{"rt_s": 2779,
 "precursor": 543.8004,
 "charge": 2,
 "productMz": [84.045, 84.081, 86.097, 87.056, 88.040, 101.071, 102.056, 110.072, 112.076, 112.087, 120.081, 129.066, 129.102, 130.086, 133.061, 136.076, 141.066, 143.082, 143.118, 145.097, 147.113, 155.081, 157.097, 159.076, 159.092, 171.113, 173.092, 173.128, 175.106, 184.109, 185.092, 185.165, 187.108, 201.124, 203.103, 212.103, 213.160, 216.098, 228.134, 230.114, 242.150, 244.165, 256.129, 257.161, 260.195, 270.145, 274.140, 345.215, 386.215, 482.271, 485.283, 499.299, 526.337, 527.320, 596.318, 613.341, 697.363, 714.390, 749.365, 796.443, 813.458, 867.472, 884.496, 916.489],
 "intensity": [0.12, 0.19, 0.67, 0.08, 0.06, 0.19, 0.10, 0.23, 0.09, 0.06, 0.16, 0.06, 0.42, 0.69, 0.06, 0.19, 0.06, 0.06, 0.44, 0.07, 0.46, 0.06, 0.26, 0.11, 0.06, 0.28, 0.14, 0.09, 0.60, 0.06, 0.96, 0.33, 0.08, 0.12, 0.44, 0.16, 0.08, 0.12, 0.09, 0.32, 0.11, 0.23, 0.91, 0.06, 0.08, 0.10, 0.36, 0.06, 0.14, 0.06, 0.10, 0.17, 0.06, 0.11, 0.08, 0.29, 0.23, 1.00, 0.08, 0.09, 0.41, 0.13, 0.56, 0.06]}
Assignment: QTIRNTPEK
Certainty: 0.98
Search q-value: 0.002; Taxon: Caenorhabditis elegans; Precursor neutral mass: 1085.586 Da; Order not shown by the fragments: Q1-T2, I3-R4, P7-E8
Peaks accounted for: y1 147.113 | b2 230.114 | b4 499.299 | b5 613.341 | b6 714.390 | y1-18 129.102 | y1-17 130.086 | b2-18 212.103 | b4-17 482.271 | b5-17 596.318 | b6-17 697.363 | a1 101.071 | internal-TIRN 485.283 | imm(E-18) 84.045 | imm(K-17) 84.081 | imm(L/I) 86.097 | imm(N) 87.056 | imm(E) 102.056 | imm(R-17) 112.087

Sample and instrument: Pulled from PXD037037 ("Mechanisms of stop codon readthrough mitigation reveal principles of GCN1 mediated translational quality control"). The study's record names Caenorhabditis elegans and Homo sapiens. Enzymatic digestion was performed using trypsin. Mass spectrometer Q Exactive HF, fragmentation HCD.